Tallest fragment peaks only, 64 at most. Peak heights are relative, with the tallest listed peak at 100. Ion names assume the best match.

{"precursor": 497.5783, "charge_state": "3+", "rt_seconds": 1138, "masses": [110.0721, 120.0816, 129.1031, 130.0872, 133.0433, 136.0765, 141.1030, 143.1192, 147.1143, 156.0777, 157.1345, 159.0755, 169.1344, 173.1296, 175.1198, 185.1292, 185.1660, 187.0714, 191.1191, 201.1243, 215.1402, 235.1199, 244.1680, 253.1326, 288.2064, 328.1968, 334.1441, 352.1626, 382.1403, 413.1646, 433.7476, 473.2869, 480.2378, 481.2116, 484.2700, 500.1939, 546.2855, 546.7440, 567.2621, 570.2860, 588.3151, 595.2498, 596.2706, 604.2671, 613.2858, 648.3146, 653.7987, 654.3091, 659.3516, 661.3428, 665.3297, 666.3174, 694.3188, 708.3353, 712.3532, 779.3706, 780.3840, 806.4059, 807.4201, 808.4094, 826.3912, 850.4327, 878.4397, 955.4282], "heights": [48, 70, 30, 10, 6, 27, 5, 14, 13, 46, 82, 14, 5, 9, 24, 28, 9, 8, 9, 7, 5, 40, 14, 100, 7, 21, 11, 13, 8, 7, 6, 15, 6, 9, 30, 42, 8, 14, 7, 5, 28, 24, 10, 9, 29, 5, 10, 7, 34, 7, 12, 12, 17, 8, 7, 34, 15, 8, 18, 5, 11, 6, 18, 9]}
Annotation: 156.0777 [y1], 253.1326 [y2], 413.1646 [y3], 500.1939 [y4], 613.2858 [y5], 712.3532 [y6], 826.3912 [y7], 955.4282 [y8], 546.7440 [y9++], 604.2671 [y10++], 653.7987 [y11++], 185.1292 [b2], 665.3297 [b6], 779.3706 [b7], 878.4397 [b8], 235.1199 [y2-H2O], 157.1345 [a2], 173.1296 [IS-CO internal], 201.1243 [IS internal], 352.1626 [VDH internal], 382.1403 [DHE internal], 110.0721 [immonium H], 133.0433 [immonium C(cam)]
Candidate sequences:
  ALVDHENVISC[+57.0215]PH, confident
Theoretical neutral mass: 1489.6984 Da
Matched intensity: 50%
Cleavages seen: 11 of 12
Protein match: D-3-phosphoglycerate dehydrogenase (PHGDH, O43175)
Protein's organism: Homo sapiens
Precursor neutral mass: 1489.713 Da
Termini: one end was not made by the enzyme
Order not shown by the fragments: A1-L2

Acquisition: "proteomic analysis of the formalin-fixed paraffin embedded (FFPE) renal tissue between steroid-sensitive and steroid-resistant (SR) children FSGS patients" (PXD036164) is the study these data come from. The sample material stems from Homo sapiens. Sample details: material: kidney biopsy, formalin-fixed paraffin-embedded; clinical group: focal segmental glomerulosclerosis (children). Cleaved with trypsin. Mass spectrometer: Q Exactive HF. Fragmentation method: HCD.